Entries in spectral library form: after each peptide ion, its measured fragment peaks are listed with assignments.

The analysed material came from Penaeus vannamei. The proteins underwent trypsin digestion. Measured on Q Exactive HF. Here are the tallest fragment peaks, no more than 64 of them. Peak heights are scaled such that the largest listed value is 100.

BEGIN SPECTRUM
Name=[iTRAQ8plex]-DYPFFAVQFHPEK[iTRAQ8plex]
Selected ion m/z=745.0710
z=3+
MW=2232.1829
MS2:
m/z=101.071, I=13.0 "imm. Q"
m/z=110.072, I=86.9 "imm. H"
m/z=136.076, I=16.4 "imm. Y"
m/z=139.087, I=10.9
m/z=141.093, I=16.2
m/z=143.101, I=16.7
m/z=143.110, I=13.4
m/z=145.099, I=33.5
m/z=145.110, I=10.1
m/z=147.110, I=14.2
m/z=149.116, I=9.9
m/z=157.097, I=10.1
m/z=159.091, I=7.1
m/z=160.088, I=7.6
m/z=161.111, I=7.3
m/z=163.111, I=13.7
m/z=175.119, I=13.1
m/z=188.111, I=9.7
m/z=199.108, I=7.7 "int. PE-CO"
m/z=201.182, I=71.9
m/z=203.184, I=13.6
m/z=205.190, I=7.4
m/z=219.193, I=72.8
m/z=221.194, I=16.7
m/z=223.201, I=9.8
m/z=227.103, I=13.8 "int. PE"
m/z=228.134, I=10.6 "int. VQ"
m/z=253.079, I=15.0
m/z=257.140, I=7.2 "int. FH-CO"
m/z=285.134, I=9.7 "int. FH"
m/z=305.208, I=27.0
m/z=321.202, I=7.6
m/z=323.218, I=10.1
m/z=339.210, I=9.0 "y3²⁺"
m/z=340.681, I=10.3
m/z=398.733, I=7.9 "y4-H2O²⁺"
m/z=404.276, I=9.1
m/z=407.739, I=7.4 "y4²⁺"
m/z=418.291, I=25.7
m/z=420.237, I=59.7 "b1"
m/z=451.316, I=58.1 "y1"
m/z=487.746, I=11.6
m/z=517.366, I=9.7
m/z=523.267, I=7.9
m/z=533.325, I=7.1
m/z=549.278, I=11.0
m/z=555.310, I=10.2 "a2"
m/z=580.358, I=13.5 "y2"
m/z=583.300, I=37.8 "b2"
m/z=605.749, I=7.2
m/z=633.397, I=9.4
m/z=646.406, I=7.6
m/z=677.412, I=100.0 "y3"
m/z=727.394, I=45.3
m/z=747.380, I=21.5
m/z=814.469, I=8.1 "y4"
m/z=827.423, I=31.2 "b4"
m/z=894.495, I=7.7
m/z=961.540, I=9.3 "y5"
m/z=974.491, I=21.9 "b5"
m/z=1045.529, I=27.6 "b6"
m/z=1144.600, I=14.5 "b7"
m/z=1272.666, I=11.8 "b8"
m/z=1273.651, I=9.4
END SPECTRUM
Posterior probability: 99%

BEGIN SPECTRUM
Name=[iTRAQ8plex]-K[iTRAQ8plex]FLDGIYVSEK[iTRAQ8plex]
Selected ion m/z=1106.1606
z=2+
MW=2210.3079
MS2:
m/z=110.072, I=7.0
m/z=139.086, I=17.0
m/z=141.093, I=30.5
m/z=143.099, I=36.9
m/z=145.099, I=46.1
m/z=145.110, I=10.6
m/z=147.110, I=24.3
m/z=149.116, I=11.8
m/z=159.103, I=8.8
m/z=161.110, I=8.8
m/z=163.110, I=23.9
m/z=175.119, I=12.1
m/z=188.110, I=8.4
m/z=201.181, I=100.0
m/z=203.183, I=16.2
m/z=205.190, I=9.1
m/z=219.192, I=62.0
m/z=221.194, I=14.8
m/z=223.200, I=9.5
m/z=304.224, I=8.2
m/z=305.207, I=51.2
m/z=362.231, I=7.8
m/z=388.285, I=8.6
m/z=390.295, I=12.3
m/z=413.185, I=7.0
m/z=418.290, I=85.0
m/z=449.205, I=7.6
m/z=451.315, I=67.8 "y1"
m/z=454.170, I=10.6
m/z=519.322, I=12.3
m/z=522.351, I=8.3
m/z=537.352, I=10.9
m/z=562.349, I=6.9 "y2-H2O"
m/z=565.359, I=36.9
m/z=580.358, I=11.2 "y2"
m/z=585.358, I=10.7 "b5²⁺"
m/z=604.350, I=9.9
m/z=622.383, I=25.8
m/z=627.901, I=10.1
m/z=641.902, I=18.8 "b6²⁺"
m/z=667.393, I=30.1 "y3"
m/z=723.431, I=20.0 "b7²⁺"
m/z=737.510, I=43.6 "b1"
m/z=766.455, I=8.2 "y4"
m/z=856.576, I=9.4 "a2"
m/z=884.579, I=9.4 "b2"
m/z=894.504, I=14.5
m/z=905.522, I=8.8
m/z=929.512, I=7.7 "y5"
m/z=979.582, I=11.9
m/z=997.066, I=17.2
m/z=997.550, I=19.1
m/z=1020.561, I=53.8
m/z=1079.593, I=18.3
m/z=1088.602, I=59.0
m/z=1099.628, I=17.9 "y7"
m/z=1112.687, I=35.3 "b4"
m/z=1169.709, I=8.0 "b5"
m/z=1282.792, I=9.3 "b6"
m/z=1327.736, I=7.9 "y9"
m/z=1445.858, I=8.4 "b7"
m/z=1545.910, I=7.2
m/z=1907.106, I=20.7
m/z=1908.081, I=13.8
END SPECTRUM
Posterior probability: 99%